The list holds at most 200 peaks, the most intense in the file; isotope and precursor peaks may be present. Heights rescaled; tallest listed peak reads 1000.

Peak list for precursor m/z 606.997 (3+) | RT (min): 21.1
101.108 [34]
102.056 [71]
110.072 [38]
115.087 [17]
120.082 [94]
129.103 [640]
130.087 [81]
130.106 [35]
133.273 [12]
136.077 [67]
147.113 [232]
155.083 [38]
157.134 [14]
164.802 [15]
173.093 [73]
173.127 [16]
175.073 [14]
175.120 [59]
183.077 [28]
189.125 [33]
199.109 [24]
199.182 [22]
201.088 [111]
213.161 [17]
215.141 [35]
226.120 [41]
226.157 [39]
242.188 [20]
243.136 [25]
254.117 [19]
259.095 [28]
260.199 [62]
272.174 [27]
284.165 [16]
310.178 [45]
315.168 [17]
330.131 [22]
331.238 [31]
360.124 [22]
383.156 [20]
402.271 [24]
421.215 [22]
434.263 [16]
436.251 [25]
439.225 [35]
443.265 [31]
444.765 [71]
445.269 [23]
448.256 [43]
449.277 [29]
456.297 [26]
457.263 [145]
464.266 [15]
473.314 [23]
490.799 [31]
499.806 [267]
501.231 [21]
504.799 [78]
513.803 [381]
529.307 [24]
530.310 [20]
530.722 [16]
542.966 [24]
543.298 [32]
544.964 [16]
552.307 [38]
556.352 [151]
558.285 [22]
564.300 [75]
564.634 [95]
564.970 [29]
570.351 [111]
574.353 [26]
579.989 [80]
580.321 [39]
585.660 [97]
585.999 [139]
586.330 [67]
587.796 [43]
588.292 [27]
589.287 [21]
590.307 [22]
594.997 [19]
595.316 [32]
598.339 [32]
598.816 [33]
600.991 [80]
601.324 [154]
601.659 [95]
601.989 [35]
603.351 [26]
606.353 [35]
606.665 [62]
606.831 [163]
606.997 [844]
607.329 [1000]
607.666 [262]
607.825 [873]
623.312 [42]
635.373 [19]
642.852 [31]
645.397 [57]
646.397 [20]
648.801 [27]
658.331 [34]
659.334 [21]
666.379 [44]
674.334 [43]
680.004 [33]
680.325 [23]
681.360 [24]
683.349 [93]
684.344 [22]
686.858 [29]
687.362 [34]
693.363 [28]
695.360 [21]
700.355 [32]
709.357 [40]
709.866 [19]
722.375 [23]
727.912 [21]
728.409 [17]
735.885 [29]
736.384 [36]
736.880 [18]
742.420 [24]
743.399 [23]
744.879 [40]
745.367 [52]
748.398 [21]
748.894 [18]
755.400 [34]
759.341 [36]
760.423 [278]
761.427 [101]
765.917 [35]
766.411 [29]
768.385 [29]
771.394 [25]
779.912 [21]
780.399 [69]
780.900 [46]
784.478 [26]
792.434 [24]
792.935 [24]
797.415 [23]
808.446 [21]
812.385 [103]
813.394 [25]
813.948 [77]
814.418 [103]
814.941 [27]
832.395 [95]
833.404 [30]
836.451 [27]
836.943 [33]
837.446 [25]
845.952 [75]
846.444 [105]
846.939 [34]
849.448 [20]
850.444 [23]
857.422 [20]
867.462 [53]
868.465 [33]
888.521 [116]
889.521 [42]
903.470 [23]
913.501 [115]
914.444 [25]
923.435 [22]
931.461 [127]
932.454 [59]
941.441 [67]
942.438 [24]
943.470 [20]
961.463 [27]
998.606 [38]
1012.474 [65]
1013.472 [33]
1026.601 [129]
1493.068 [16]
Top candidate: KPM[+15.9949]DVASSVKDATAAALK, high, 99%
Calculated monoisotopic mass: 1817.9557 Da; Matched intensity: 53%; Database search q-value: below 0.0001; Measured neutral mass: 1817.969 Da
What each peak is: [(101.11, "a(1)"), (129.10, "y(1)-H2O"), (130.09, "y(1)-NH3"), (130.11, "y(1)-H2O iso1"), (147.11, "y(1)"), (226.16, "b(2)"), (242.19, "y(2)-H2O"), (260.20, "y(2)"), (315.17, "int. KDA"), (331.24, "y(3)"), (360.12, "int. PM[+15.9949]D"), (402.27, "y(4)"), (436.25, "y(9)-NH3^2+"), (444.77, "y(9)^2+"), (445.27, "y(9)^2+ iso1"), (473.31, "y(5)"), (529.31, "y(11)-NH3^2+"), (556.35, "y(6)-H2O"), (564.30, "y(17)^3+"), (564.63, "y(17)^3+ iso1"), (564.97, "y(17)^3+ iso2"), (574.35, "y(6)"), (585.66, "prec-CH4SO^3+"), (586.00, "prec-CH4SO^3+ iso1"), (586.33, "prec-CH4SO^3+ iso2"), (587.80, "b(11)^2+"), (588.29, "b(11)^2+ iso1"), (600.99, "prec-H2O^3+"), (601.32, "prec-NH3^3+"), (601.66, "prec-NH3^3+ iso1"), (601.99, "prec-NH3^3+ iso2"), (607.00, "prec^3+"), (607.33, "prec^3+ iso1"), (607.67, "prec^3+ iso2"), (623.31, "b(12)^2+"), (645.40, "y(7)"), (646.40, "y(7) iso1"), (658.33, "b(6)"), (659.33, "b(6) iso1"), (666.38, "y(14)^2+"), (681.36, "b(7)-CH4SO"), (700.36, "b(14)-H2O^2+"), (709.36, "b(14)^2+"), (735.89, "b(15)-H2O^2+"), (736.38, "b(15)-H2O^2+ iso1"), (736.88, "b(15)-H2O^2+ iso2"), (742.42, "y(8)-H2O"), (743.40, "y(8)-NH3"), (744.88, "b(15)^2+"), (745.37, "b(7)"), (760.42, "y(8)"), (761.43, "y(8) iso1"), (771.39, "b(16)-H2O^2+"), (780.40, "b(16)^2+"), (780.90, "b(16)^2+ iso1"), (797.42, "y(16)^2+"), (813.95, "y(17)-CH4SO^2+"), (832.40, "b(8)"), (833.40, "b(8) iso1"), (836.94, "b(17)^2+"), (837.45, "b(17)^2+ iso1"), (845.95, "y(17)^2+"), (867.46, "b(9)-CH4SO"), (868.47, "b(9)-CH4SO iso1"), (888.52, "y(9)"), (889.52, "y(9) iso1"), (903.47, "a(9)"), (914.44, "b(9)-NH3"), (931.46, "b(9)")]

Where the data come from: This one is from Acididesulfobacillus acetoxydans. The sample: strain: DSM 29876; material: cells; medium: anoxic basal medium with glycerol and yeast extract; time: mid-exponential phase; treatment: sulfate as electron acceptor (20 mM sulfate). The peptides result from digestion with trypsin. Fragment spectra were generated by HCD and measured on Orbitrap Exploris 480.